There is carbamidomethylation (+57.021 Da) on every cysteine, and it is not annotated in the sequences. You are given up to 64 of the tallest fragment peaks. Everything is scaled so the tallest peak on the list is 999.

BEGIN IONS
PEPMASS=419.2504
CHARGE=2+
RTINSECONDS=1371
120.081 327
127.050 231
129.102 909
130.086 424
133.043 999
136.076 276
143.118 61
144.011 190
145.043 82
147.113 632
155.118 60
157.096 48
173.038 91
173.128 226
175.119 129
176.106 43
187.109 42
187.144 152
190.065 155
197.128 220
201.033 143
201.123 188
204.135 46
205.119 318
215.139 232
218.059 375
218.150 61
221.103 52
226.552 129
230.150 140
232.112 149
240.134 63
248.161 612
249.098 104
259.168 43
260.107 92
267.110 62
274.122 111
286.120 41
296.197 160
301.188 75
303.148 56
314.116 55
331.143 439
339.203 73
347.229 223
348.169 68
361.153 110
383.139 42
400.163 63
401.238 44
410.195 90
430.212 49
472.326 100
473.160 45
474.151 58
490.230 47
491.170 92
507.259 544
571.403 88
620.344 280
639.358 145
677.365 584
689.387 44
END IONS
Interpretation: EHVLLAR
Conf.: 0.90
Could also be: none
Modifications: none; Chemical formula: C37H64N12O10; Explained intensity: 5%; Cleavages seen: 4 of 6; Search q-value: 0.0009; Protein match: Elongation factor Tu (tuf, H9UD99); Position in protein: 118-124; Taxon: Fervidobacterium pennivorans; Neutral mass: 836.486 Da; Order not fixed by the main ion series: E1-H2, L5-A6
Peak annotations: 175.119 [y1] | 240.134 [b4(2+)] | 249.098 [b2-18] | 267.110 [b2] | 348.169 [b3-18] | 472.326 [y4] | 571.403 [y5]
Looks chimeric with: CGLCVTK, 2+, precursor 419.20. Ions: 147.113 [y1] | 218.059 [b2] | 248.161 [y2] | 331.143 [b3] | 347.229 [y3] | 507.259 [y4] | 620.344 [y5] | 677.365 [y6]

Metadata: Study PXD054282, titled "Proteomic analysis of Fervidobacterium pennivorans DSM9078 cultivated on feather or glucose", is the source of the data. Source organism: Fervidobacterium pennivorans DSM 9078. Sample details: strain: DSM 9078; genome: CP003260. Protease used: trypsin. The peptides were measured on Orbitrap Exploris 480.